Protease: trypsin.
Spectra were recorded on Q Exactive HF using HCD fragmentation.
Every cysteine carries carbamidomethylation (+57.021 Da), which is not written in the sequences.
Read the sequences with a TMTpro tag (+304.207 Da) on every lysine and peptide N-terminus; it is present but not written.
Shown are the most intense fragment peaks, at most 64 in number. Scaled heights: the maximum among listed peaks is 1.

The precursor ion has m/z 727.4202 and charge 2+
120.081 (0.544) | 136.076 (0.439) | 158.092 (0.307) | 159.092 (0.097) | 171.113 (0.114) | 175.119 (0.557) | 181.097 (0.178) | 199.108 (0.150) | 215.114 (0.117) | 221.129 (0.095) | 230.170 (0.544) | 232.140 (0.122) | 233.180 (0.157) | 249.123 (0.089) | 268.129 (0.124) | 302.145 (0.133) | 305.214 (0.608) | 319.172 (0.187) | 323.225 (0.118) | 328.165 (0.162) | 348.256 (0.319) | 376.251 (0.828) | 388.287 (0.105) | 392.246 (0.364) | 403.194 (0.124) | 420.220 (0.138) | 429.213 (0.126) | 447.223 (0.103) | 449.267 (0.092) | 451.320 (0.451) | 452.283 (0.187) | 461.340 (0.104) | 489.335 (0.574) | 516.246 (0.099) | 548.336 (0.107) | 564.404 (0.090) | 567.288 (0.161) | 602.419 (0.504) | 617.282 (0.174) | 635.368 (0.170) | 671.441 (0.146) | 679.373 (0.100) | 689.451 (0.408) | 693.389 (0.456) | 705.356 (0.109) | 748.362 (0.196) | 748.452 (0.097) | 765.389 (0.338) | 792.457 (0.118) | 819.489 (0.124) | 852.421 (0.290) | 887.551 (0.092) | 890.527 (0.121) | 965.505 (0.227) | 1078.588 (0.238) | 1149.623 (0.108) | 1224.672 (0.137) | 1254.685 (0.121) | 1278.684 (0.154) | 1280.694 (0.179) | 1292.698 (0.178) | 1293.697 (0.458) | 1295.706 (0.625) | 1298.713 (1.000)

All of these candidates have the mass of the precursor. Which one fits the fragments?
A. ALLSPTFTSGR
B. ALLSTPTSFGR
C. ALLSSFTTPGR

ALLSPTFTSGR, labeled A.

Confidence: 0.99
Fragment ions: y(1) at 175.119, y(2) at 232.140, y(3) at 319.172, y(4) at 420.220, y(5) at 567.288, y(7) at 765.389, y(8) at 852.421, y(9) at 965.505, y(10) at 1078.588, b(1) at 376.251, b(2) at 489.335, b(3) at 602.419, b(4) at 689.451, b(6) at 887.551, y(1)-NH3 at 158.092, y(2)-NH3 at 215.114, y(3)-NH3 at 302.145, y(4)-NH3 at 403.194, y(7)-NH3 at 748.362, b(4)-H2O at 671.441, a(1) at 348.256, a(2) at 461.340, internal-PT-CO at 171.113, internal-PT-H2O at 181.097, internal-PT at 199.108, internal-TF-CO at 221.129, internal-TF at 249.123, internal-PTFT at 447.223, immonium F at 120.081, cleaved tag at 305.214